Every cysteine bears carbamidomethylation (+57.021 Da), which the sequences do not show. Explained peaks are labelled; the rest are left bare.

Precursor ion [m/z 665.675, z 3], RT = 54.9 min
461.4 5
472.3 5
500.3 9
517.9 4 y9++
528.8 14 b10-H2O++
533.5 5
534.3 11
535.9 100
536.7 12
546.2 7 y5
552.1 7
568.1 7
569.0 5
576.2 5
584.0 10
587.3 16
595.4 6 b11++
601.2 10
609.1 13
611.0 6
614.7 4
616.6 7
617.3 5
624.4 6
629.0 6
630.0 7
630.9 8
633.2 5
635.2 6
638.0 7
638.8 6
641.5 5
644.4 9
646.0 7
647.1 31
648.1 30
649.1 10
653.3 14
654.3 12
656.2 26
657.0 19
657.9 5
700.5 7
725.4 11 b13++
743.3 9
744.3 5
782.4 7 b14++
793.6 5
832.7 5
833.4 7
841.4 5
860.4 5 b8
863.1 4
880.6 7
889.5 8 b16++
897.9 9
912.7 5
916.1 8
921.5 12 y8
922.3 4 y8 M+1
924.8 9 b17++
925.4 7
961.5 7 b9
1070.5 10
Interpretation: YGVKPDAETLDM(ox)LNTIAK
Assignment confidence: 0.99
Mods: oxidation on M12
Share of listed intensity explained: 14%
Bonds covered: 8 of 17
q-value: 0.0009
Order not shown by the fragments: Y1-E8, M12-L13, T15-I16

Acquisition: Only two runs are present: one labelled as a control and one labelled 'PDSSalt', probably a salt treatment or a different sample type. The digesting enzyme was trypsin. Fragmentation technique: CID. Expect fragment mass errors of up to 0.5 m/z.